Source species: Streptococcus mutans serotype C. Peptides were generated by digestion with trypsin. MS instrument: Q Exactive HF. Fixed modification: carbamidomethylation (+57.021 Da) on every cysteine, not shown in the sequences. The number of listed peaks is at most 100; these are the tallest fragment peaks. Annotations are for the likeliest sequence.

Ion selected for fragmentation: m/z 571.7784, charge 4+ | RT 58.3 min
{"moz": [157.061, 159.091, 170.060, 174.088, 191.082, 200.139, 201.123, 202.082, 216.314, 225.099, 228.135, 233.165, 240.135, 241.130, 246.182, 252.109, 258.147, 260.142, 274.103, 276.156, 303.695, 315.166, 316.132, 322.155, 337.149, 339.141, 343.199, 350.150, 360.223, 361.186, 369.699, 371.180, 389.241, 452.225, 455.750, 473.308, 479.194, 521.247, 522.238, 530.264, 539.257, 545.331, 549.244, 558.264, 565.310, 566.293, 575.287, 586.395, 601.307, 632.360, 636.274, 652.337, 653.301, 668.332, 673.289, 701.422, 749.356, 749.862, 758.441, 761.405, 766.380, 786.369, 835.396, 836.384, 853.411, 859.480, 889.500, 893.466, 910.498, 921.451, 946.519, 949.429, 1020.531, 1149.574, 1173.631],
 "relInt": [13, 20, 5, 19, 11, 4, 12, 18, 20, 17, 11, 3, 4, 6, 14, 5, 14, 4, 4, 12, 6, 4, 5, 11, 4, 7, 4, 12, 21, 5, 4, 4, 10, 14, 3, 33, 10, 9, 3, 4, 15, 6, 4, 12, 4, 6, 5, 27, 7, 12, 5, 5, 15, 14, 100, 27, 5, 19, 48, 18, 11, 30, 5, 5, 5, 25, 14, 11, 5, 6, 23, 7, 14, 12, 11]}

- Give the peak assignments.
  276.156 = y2 | 389.241 = y3 | 545.331 = y5 | 632.360 = y6 | 761.405 = y7 | 889.500 = y8 | 1020.531 = y9 | 1149.574 = y10 | 575.287 = y10++ | 668.332 = y11++ | 749.862 = y12++ | 558.264 = b5 | 673.289 = b6 | 337.149 = b6++ | 786.369 = b7 | 949.429 = b8 | 258.147 = y2-H2O | 566.293 = y10-H2O++ | 241.130 = b2-NH3 | 530.264 = a5 | 274.103 = internal ESG | 479.194 = internal YWE | 159.091 = immonium W

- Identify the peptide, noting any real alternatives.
  TREGNDLYWEMKESGVIEK - 0.99
Looks chimeric with: NSLSHNLSTGDLLNVK/3 at m/z 571.30, with 202.082 = b2 | 246.182 = y2 | 315.166 = b3 | 360.223 = y3 | 473.308 = y4 | 539.257 = b5 | 586.395 = y5 | 653.301 = b6 | 701.422 = y6 | 758.441 = y7 | 766.380 = b7 | 853.411 = b8 | 946.519 = y9